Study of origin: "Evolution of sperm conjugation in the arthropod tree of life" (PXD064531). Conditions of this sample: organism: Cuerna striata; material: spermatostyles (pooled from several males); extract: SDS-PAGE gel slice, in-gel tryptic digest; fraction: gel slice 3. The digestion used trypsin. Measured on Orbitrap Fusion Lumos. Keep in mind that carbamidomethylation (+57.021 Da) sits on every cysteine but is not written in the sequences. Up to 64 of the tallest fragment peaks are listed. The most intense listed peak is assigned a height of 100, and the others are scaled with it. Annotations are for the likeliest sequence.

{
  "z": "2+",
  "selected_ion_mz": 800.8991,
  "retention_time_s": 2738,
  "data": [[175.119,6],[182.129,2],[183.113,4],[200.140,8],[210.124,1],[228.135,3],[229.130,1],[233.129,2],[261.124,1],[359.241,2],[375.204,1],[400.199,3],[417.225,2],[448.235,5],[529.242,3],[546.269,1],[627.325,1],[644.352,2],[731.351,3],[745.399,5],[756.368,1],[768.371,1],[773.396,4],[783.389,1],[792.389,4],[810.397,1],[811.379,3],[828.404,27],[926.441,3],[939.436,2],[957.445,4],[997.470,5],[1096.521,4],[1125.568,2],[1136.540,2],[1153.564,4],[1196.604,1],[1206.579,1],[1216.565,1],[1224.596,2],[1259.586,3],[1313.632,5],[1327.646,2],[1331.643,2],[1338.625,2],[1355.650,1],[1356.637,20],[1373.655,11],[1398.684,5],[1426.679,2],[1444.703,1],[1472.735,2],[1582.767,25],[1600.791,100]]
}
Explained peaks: 175.119 (y(1)), 448.235 (y(4)), 731.351 (y(7)), 828.404 (y(8)), 957.445 (y(9)), 1373.655 (y(12)), 1472.735 (y(13)), 228.135 (b(2)), 644.352 (b(5)), 773.396 (b(6)), 1153.564 (b(10)), 1224.596 (b(11)), 1355.650 (b(12)), 1426.679 (b(13)), 229.130 (y(2)-NH3), 810.397 (y(8)-H2O), 811.379 (y(8)-NH3), 939.436 (y(9)-H2O), 1096.521 (y(10)-NH3), 1259.586 (y(11)-NH3), 1356.637 (y(12)-NH3), 210.124 (b(2)-H2O), 627.325 (b(5)-NH3), 756.368 (b(6)-NH3), 1136.540 (b(10)-NH3), 1338.625 (b(12)-NH3), 200.140 (a(2)), 745.399 (a(6)), 1125.568 (a(10)), 1196.604 (a(11)), 1327.646 (a(12)), 1398.684 (a(13)), 792.389 (precursor-NH3(2+)), 1600.791 (precursor), 233.129 (int(PY-CO)), 261.124 (int(PY)), 417.225 (int(PYR)), 546.269 (int(PYRE))
Interpretation: QVPYREPPGEAMAR
Probability correct: 99%
Chemical formula: C69H109N21O21S; Mass error: +0.6 ppm; Cleavages seen: 9 of 13; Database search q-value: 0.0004; Protein match: Uncharacterized protein (g.32128, A0A1B6EJF4); Neutral mass: 1599.784 Da